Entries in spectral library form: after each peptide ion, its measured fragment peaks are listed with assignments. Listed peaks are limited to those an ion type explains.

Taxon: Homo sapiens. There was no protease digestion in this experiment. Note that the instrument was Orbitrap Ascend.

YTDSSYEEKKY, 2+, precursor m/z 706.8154
136.0759,19 immonium Y|182.0818,3 y1|237.1229,16 a2|257.1974,3 int. KK|265.1189,10 b2|310.1756,8 y2|362.1353,4 b3-H2O|380.1446,4 b3|
438.2719,5 y3|616.2814,5 b10^2+|697.8099,6 precursor-H2O^2+|946.4557,7 y7|1033.4852,12 y8|1148.5107,35 y9|1249.5573,27 y10|1412.6210,100 precursor
Estimated confidence: 99%

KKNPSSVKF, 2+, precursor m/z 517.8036
120.0808,10 immonium F|166.0864,7 y1|257.1977,8 b2|277.1555,6 y2-NH3|294.1817,28 y2|371.2411,11 b3|426.7544,8 b8-NH3^2+|453.7569,11 y8^2+|
642.3557,8 b6|664.3684,25 y6|713.4280,7 a7|723.4139,10 b7-H2O|741.4259,88 b7|869.5232,100 b8|906.5035,33 y8
Estimated confidence: 99%

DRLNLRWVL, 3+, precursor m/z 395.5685
112.0869,1 immonium R-NH3|132.1020,10 y1|159.0919,6 immonium W|255.1089,6 b2-NH3|272.1357,4 b2|384.2368,1 int. RLN|471.2676,1 a4|499.2628,9 b4|
573.3505,4 y4|584.3519,3 a5|612.3477,5 b5|686.4369,1 y5|740.4525,5 a6|751.4233,12 b6-NH3|768.4528,95 b6|896.5441,7 y7-NH3|
926.5320,25 a7|937.5014,5 b7-NH3|954.5297,50 b7|1025.6008,100 a8|1036.5697,3 b8-NH3|1053.5955,29 b8
Estimated confidence: 99%